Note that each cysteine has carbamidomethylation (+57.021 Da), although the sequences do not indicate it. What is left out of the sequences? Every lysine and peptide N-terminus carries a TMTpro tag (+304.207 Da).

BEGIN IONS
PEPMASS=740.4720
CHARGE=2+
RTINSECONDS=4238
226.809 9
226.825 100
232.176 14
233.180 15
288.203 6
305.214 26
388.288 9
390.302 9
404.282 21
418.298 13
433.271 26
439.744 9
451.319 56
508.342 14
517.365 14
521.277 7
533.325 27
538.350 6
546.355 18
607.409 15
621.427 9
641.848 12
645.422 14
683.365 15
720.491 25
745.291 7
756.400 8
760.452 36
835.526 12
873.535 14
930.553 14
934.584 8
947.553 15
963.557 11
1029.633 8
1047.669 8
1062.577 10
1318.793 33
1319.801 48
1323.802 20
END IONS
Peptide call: QLVDLGVK 99%
Elemental formula: C55[13C]14H120N12[15N]4O18 | Mass error: -1.6 ppm | Intensity explained: 38% | Cleavages seen: 7 of 7 | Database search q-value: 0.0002 | Neutral mass: 1478.929 Da | Residues whose order the peaks leave open: none
Peak labels: y_1 +K 451.319; y_3 +GV 607.409; y_4 +L 720.491; y_5 +D 835.526; y_6 +V 934.584; y_7 +L 1047.669; b_1 +Q 433.271; b_2 +L 546.355; b_3 +V 645.422; b_4 +D 760.452; b_5 +L 873.535; b_6 +G 930.553; b_7 +V 1029.633; whole tag 305.214

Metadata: Protease: trypsin. Measurements were performed with Orbitrap Fusion Lumos as the instrument.